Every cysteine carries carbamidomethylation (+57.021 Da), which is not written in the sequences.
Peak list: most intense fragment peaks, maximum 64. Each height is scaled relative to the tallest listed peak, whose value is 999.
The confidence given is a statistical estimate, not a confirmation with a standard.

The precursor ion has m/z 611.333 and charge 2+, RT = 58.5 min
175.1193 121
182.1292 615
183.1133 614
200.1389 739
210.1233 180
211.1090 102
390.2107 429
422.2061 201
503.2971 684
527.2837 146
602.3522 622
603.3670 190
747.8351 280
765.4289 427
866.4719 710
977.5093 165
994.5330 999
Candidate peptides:
1. QVQTYVISQR (prob. 99%)
Modified residues: none
Calculated monoisotopic mass: 1220.6513 Da
Residues whose order the peaks leave open: Q1-V2, Y5-V6, S8-Q9
Fragment matches:
994.5330  y(8)+
200.1389  a(2)+
866.4719  y(7)+
503.2971  y(4)+
390.2107  y(3)+
765.4289  y(6)+
210.1233  b(2)-H2O+
977.5093  y(8)-NH3+
175.1193  y(1)+
211.1090  b(2)-NH3+

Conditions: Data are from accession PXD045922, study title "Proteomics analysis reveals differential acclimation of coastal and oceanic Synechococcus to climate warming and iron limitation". Sample conditions: organism: Synechococcus sp; material: cells; medium: Aquil synthetic seawater. The digest was prepared with trypsin. Spectrometer: Q Exactive.